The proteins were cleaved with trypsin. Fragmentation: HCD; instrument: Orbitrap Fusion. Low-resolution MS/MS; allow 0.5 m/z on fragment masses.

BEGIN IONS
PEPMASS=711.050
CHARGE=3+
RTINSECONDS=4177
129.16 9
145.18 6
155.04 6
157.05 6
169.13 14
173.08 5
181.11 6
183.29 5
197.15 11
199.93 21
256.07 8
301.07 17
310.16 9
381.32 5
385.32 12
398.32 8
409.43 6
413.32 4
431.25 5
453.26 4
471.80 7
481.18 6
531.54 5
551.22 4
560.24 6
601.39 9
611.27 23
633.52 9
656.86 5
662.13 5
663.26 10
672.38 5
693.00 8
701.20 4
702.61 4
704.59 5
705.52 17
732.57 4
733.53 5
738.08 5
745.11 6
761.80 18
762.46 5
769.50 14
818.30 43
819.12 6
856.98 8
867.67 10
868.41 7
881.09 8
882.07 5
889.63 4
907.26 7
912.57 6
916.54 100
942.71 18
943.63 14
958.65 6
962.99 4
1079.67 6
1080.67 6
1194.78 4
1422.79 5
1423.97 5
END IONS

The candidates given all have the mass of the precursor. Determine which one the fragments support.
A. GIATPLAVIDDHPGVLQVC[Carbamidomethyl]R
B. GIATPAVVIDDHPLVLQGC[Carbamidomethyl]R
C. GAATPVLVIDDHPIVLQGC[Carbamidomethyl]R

Best fit: C

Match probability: 0.99
Interpreted peaks: b2+ (129.16), b5++ or b3+ (199.93), b4+ (301.07), b5+ (398.32), y16+++ (611.27), y5+ (633.52), p-H2O+++ (705.52), y6+ (732.57), y13++ (761.80), y14++ (818.30), y15++ (867.67), y8+ (942.71), y9+ (1079.67), y10+ (1194.78), y12+ (1422.79), y12+ isotope (1423.97)